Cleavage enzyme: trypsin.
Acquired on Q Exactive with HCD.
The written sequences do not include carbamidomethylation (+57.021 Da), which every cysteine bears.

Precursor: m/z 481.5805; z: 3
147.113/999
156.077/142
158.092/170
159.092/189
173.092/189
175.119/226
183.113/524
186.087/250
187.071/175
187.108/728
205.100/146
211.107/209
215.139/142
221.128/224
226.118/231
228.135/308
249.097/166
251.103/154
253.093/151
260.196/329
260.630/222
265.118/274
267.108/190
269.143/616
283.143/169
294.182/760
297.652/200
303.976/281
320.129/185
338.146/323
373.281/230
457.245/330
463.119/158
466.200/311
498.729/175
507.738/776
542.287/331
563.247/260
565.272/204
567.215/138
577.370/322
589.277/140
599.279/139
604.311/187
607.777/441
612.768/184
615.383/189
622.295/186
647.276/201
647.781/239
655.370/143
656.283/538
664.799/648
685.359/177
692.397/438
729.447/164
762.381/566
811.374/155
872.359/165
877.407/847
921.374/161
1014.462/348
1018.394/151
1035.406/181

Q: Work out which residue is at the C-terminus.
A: Lysine, symbol K.

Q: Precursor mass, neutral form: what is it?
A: (m/z − 1.00728) × 3 = 1441.720 Da.

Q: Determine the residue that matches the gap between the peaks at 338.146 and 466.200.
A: The step is 128.054; glutamine (Q) has residue mass 128.059 and matches it.

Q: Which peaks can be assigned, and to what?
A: 147.113 y1; 260.196 y2; 373.281 y3; 577.370 y5; 692.397 y6; 338.146 b3; 466.200 b4; 565.272 b5; 283.143 b5++; 622.295 b6; 173.092 a2

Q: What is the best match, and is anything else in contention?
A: AEHQVGEDGFLLK (0.99)
Likely also present: LNAEHDGTFYFK (3+), giving 228.135 b2; 294.182 y2; 457.245 y3; 604.311 y4; 762.381 y6; 877.407 y7; 1014.462 y8